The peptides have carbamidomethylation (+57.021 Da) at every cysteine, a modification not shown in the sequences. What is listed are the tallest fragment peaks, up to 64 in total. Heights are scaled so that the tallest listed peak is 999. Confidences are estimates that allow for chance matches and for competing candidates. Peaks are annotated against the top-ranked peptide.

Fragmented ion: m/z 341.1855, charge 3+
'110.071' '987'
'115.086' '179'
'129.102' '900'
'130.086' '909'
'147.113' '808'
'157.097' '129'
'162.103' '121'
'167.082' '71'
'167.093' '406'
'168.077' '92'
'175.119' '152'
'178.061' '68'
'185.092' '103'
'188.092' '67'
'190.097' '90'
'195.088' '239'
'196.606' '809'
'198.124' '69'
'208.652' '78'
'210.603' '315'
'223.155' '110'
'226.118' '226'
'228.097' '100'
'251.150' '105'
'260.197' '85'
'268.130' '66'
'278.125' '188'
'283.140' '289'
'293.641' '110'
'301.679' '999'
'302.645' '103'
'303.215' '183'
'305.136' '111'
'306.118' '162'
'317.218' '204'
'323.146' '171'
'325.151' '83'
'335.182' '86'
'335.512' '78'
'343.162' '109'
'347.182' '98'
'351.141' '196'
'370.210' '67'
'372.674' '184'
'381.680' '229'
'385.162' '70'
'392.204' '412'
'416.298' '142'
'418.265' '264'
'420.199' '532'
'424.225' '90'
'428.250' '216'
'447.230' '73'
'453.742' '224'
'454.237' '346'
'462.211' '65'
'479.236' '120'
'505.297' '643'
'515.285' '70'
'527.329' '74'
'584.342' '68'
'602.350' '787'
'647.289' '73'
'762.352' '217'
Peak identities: y1 +K at 147.113, y2 +L at 260.197, y3 +G at 317.218, y4 +T at 418.265, y5 +S at 505.297, y6 +P at 602.350, y6²⁺ at 301.679, y7²⁺ +H at 370.210, b2 +PQ at 226.118, b3 +G at 283.140, b4 +H at 420.199, b4²⁺ at 210.603, b6²⁺ +PS at 302.645, b8 +TG at 762.352, b8²⁺ at 381.680, y1-H2O at 129.102, y1-NH3 at 130.086, y6-H2O at 584.342, y9-H2O²⁺ at 453.742, y9-NH3²⁺ at 454.237, b6-H2O²⁺ at 293.641, b8-H2O²⁺ at 372.674, a2 at 198.124, a4 at 392.204, p-H2O³⁺ at 335.182, p-NH3³⁺ at 335.512, int(PS-CO) at 157.097, int(PS-H2O) at 167.082, int(GH-CO) at 167.093, int(PS) at 185.092, int(GH) at 195.088, int(QGH) at 323.146, int(PSTG) at 343.162, imm(H) at 110.071
Candidate: PQGHPSTGLK
Certainty: near certain
Next best: n/a
Chemical formula: C44H72N14O14
Calculated monoisotopic mass: 1020.5352 Da
Precursor mass error: -0.6 ppm
Share of listed intensity explained: 74%
Backbone bonds with an ion: 8 of 9
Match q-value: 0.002
Protein match: Nibrin (NBN, O60934)
Residues: 325-334
Organism: Homo sapiens
Measured neutral mass: 1020.535 Da
Termini: one end was not made by the enzyme

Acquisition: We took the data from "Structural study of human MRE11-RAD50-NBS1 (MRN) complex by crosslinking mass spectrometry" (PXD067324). Sampled organism(s): Homo sapiens. Experimental condition: material: purified recombinant MRN complex with ATM and DNA; strain: Expi293F (expression host); treatment: BS3 crosslinking with 80 bp dsDNA, ATP and ATM; extract: in-gel trypsin digest. Peptides were produced with trypsin as the protease. MS instrument: Orbitrap Exploris 480. Fragments with a clear isotope pattern were recalculated as singly charged ions.